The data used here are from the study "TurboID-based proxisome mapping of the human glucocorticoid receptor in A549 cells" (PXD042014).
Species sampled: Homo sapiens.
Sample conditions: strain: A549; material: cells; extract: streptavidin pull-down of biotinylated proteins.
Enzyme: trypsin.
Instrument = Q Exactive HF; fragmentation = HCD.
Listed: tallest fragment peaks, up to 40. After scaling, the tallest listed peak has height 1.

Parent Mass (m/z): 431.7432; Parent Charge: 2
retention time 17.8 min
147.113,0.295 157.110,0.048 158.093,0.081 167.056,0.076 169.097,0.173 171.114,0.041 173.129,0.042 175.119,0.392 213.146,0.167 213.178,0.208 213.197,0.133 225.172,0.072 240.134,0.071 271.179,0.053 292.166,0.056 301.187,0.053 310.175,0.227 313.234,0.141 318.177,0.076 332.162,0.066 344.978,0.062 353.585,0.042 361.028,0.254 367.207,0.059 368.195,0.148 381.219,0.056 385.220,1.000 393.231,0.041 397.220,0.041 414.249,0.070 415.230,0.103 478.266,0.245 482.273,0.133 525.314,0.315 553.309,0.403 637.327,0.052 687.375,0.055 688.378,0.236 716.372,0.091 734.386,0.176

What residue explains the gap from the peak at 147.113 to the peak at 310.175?
A difference of 163.062 is observed; it matches tyrosine (Y), residue mass 163.063.

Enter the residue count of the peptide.
Peptide length = 7 residues.

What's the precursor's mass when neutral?
Neutral mass = 2 × (m/z − 1.00728) = 861.472 Da.

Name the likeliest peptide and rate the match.
RIDPAYK
Posterior probability: 0.98

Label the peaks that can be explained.
147.11 is y1; 169.10 is internal PA; 292.17 is y2-H2O; 310.18 is y2; 332.16 is internal PAY; 367.21 is b3-H2O; 368.20 is b3-NH3; 385.22 is b3; 478.27 is y4; 482.27 is b4; 525.31 is a5; 553.31 is b5; 688.38 is a6; 716.37 is b6

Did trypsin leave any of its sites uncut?
Yes, 1: after R1.

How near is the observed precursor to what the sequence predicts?
From the calculated m/z, 431.7427, an error of +1.2 ppm follows.

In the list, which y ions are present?
y1, y2 and y4.

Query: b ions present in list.
b3, b4, b5 and b6.